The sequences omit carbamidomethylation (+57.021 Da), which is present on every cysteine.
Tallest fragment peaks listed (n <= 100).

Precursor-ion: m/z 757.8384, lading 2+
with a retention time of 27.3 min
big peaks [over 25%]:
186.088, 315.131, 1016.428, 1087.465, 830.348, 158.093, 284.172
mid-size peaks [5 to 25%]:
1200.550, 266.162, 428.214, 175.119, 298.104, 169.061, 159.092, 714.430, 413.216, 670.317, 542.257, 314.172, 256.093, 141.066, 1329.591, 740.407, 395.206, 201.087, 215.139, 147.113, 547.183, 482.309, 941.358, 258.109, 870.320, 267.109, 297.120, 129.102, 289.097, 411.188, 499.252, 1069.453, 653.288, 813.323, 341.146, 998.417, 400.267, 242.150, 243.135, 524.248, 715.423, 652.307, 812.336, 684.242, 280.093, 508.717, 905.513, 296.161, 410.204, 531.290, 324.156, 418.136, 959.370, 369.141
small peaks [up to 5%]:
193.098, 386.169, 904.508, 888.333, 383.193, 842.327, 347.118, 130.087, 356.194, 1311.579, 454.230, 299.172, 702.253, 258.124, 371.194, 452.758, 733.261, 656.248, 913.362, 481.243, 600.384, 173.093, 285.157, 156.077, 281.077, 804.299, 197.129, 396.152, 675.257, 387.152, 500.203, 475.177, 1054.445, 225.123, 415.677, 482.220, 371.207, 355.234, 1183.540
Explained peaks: 129.102 is y1-18; 130.087 is y1-17; 147.113 is y1; 158.093 is a2; 159.092 is imm(W); 169.061 is b2-17; 173.093 is int(AE-28); 186.088 is b2; 201.087 is int(AE); 215.139 is int(EL-28); 225.123 is int(EL-18); 243.135 is int(EL); 258.109 is int(QE); 258.124 is int(AW); 266.162 is y2-18; 267.109 is int(EH); 284.172 is y2; 289.097 is int(CQ); 296.161 is int(AEL-18); 297.120 is b3-18; 298.104 is b3-17; 314.172 is int(AEL); 315.131 is b3; 347.118 is int(WC); 369.141 is int(QEE-18); 371.207 is int(LAW); 387.152 is int(QEE); 395.206 is y3-18; 396.152 is int(EEH); 410.204 is b4-18; 411.188 is b4-17; 413.216 is y3; 415.677 is y6(2+); 428.214 is b4; 475.177 is int(WCQ); 481.243 is b5-18; 499.252 is b5; 500.203 is y7-17(2+); 508.717 is y7(2+); 524.248 is y4-18; 542.257 is y4; 547.183 is int(CQEE); 652.307 is y5-18; 653.288 is y5-17; 670.317 is y5; 812.336 is y6-18; 813.323 is y6-17; 830.348 is y6; 998.417 is y7-18; 1016.428 is y7; 1069.453 is y8-18; 1087.465 is y8; 1200.550 is y9; 1311.579 is y10-18; 1329.591 is y10
Possible sequences: {"NAELAWCQEEHK": "confident, 99%"}
Elemental formula: C64H95N19O22S
Theoretical neutral mass: 1513.6620 Da
Precursor error: +0.2 ppm
Bond coverage: 10 of 11
Protein: 2-oxoglutarate dehydrogenase complex component E1 (OGDH, Q02218)
Residues: 950-961
Residues whose order the peaks leave open: N1-A2

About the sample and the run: The sample was sourced from Homo sapiens. Conditions of this sample: clinical group: histologically normal; time: adult; material: CD4+ T cells; extract: basic reversed-phase peptide fractionation; method: basic reversed-phase fractionation, LTQ Orbitrap Elite; fraction: 23. How were the ions fragmented? By HCD.